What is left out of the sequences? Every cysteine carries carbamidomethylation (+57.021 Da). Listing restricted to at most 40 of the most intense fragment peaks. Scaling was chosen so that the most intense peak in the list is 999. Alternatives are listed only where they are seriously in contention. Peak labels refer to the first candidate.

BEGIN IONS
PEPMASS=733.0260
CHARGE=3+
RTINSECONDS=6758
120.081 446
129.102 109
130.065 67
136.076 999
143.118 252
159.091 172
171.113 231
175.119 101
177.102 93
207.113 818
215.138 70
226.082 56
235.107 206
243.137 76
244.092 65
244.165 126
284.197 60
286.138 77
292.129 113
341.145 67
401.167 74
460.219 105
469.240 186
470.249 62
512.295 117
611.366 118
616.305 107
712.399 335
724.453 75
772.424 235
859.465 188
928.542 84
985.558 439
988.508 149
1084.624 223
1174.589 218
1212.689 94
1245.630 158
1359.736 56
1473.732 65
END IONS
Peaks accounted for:
mz,ion
244.165,y2 +PK
712.399,y6
859.465,y7 +F
988.508,y8 +E
1174.589,y9 +W
1245.630,y10 +A
1473.732,y12 +DL
235.107,b2 +AY
292.129,b3 +G
129.102,y1-H2O
207.113,a2
226.082,int(EN-H2O)
244.092,int(EN)
286.138,int(DGL)
341.145,int(PEN)
401.167,int(DGLD)
469.240,int(PENK)
120.081,imm F
136.076,imm Y
159.091,imm W
Suggested sequence: AYGFDGLDLAWEFPENKPK (0.99)
Modifications: none; Precursor error: +1.5 ppm; Matched intensity: 63%; Bonds covered: 9 of 18; Source protein: GH18 domain-containing protein (GEV33_010561, A0A8J6HD61); Location: 592-610; Organism: Tenebrio molitor; Measured neutral mass: 2196.056 Da
Probably co-isolated: AVLENEPSFQVGGFIVSHLR [z=3] - b2 171.113, y1 175.119, b3 284.197, y4 512.295, y5 611.366, y8 928.542, y9 985.558, y10 1084.624, y11 1212.689

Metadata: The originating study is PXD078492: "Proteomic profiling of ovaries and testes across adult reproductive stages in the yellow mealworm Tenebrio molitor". Taxonomy: Tenebrio molitor. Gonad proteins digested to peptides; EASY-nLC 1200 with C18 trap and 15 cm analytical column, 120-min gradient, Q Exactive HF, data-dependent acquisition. Conditions of this sample: material: ovary; time: 1 days post-eclosion. Proteolysis was carried out with trypsin. Instrument and fragmentation method: Q Exactive HF, HCD.